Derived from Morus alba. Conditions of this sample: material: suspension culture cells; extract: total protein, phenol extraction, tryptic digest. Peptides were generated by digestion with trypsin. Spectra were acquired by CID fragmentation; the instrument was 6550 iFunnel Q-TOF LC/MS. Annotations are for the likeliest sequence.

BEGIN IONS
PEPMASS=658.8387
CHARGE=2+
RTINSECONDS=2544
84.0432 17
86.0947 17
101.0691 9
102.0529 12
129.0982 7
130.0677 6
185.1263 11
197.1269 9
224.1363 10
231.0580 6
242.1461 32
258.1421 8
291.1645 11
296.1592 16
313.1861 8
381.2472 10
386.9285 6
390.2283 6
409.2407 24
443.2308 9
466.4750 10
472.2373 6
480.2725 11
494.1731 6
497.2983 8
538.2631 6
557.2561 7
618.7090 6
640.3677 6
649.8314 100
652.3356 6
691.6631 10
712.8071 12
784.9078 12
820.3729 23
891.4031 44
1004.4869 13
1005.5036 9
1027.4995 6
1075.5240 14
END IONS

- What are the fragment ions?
  291.1645 y3
390.2283 y4
820.3729 y8
891.4031 y9
1004.4869 y10
1075.5240 y11
538.2631 y11(2+)
242.1461 b2
313.1861 b3
497.2983 b5
224.1363 b2-18
296.1592 b3-17
409.2407 b4-17
480.2725 b5-17
101.0691 a1
649.8314 prec-18(2+)
185.1263 internal LA
231.0580 internal DD
84.0432 imm E-18
86.0947 imm L/I

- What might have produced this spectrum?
  QLALADDAEVSGK
Confidence in the match: firm
Close rivals: n/a